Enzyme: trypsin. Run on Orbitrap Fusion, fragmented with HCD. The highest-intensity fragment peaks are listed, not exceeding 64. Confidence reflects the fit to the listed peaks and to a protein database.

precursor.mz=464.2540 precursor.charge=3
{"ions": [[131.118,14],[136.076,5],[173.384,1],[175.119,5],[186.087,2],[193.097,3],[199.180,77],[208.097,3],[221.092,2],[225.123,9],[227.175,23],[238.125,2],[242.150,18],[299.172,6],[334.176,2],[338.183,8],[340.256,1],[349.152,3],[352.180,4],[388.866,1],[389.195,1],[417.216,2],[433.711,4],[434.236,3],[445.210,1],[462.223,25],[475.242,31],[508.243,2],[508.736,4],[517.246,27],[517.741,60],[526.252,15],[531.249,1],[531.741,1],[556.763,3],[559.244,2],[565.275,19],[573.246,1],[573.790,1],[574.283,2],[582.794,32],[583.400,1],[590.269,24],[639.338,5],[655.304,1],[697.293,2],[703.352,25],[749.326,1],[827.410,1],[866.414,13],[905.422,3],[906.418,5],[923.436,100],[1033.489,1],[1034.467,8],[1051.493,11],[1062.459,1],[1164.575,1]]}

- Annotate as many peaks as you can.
  175.119 [y(1)] | 338.183 [y(2)] | 475.242 [y(3)] | 238.125 [y(3)(2+)] | 590.269 [y(4)] | 703.352 [y(5)] | 352.180 [y(5)(2+)] | 866.414 [y(6)] | 433.711 [y(6)(2+)] | 923.436 [y(7)] | 462.223 [y(7)(2+)] | 1051.493 [y(8)] | 526.252 [y(8)(2+)] | 1164.575 [y(9)] | 582.794 [y(9)(2+)] | 388.866 [y(9)(3+)] | 639.338 [y(10)(2+)] | 227.175 [b(2)] | 340.256 [b(3)] | 573.246 [y(4)-NH3] | 905.422 [y(7)-H2O] | 906.418 [y(7)-NH3] | 1033.489 [y(8)-H2O] | 1034.467 [y(8)-NH3] | 517.246 [y(8)-H2O(2+)] | 517.741 [y(8)-NH3(2+)] | 573.790 [y(9)-H2O(2+)] | 574.283 [y(9)-NH3(2+)] | 199.180 [a(2)] | 186.087 [int QG] | 193.097 [int GY-CO] | 221.092 [int GY] | 242.150 [int LQ] | 299.172 [int LQG] | 334.176 [int GYL] | 349.152 [int QGY] | 136.076 [Imm-Y]

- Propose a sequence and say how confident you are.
  1) LILQGYLDHYR (confidence 99%)